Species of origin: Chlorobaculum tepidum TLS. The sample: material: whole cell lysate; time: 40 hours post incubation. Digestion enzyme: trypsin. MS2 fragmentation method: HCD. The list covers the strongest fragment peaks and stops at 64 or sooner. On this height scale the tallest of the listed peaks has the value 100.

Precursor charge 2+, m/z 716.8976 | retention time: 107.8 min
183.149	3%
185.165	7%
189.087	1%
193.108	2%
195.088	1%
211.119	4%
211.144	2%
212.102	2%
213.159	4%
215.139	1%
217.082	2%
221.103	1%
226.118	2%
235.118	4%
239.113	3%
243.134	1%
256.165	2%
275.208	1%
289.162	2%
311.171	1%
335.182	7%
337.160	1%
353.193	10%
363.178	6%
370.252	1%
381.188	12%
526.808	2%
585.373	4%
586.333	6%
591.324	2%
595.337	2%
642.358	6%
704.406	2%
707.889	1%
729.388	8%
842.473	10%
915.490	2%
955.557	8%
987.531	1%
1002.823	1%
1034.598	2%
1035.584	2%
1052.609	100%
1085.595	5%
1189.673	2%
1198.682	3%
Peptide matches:
- AATHPILSGPAIER, 90%
PTMs: none
Monoisotopic mass: 1431.7834 Da
Error: -1.9 ppm
Matched intensity: 80%
Cleavages seen: 6 of 13
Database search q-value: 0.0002
From protein: Ribose-phosphate pyrophosphokinase (prs, Q8KCQ2)
Residues: 246-259
Organism: Chlorobaculum tepidum
Neutral mass: 1431.781 Da
Peptide ends: one end was not made by the enzyme
Fragment ions:
183.15	int(PI-CO)
211.12	int(TH-CO)
211.14	int(PI)
215.14	int(IE-CO)
221.10	int(TH-H2O)
226.12	b3-H2O
235.12	int(HP)
239.11	int(TH)
243.13	int(IE)
353.19	a4
363.18	b4-H2O
381.19	b4
526.81	y10²⁺
586.33	y11-H2O²⁺
591.32	b6
595.34	y11²⁺
642.36	y6
704.41	b7
707.89	p-H2O²⁺
729.39	y7
842.47	y8
955.56	y9
1034.60	y10-H2O
1035.58	y10-NH3
1052.61	y10
1189.67	y11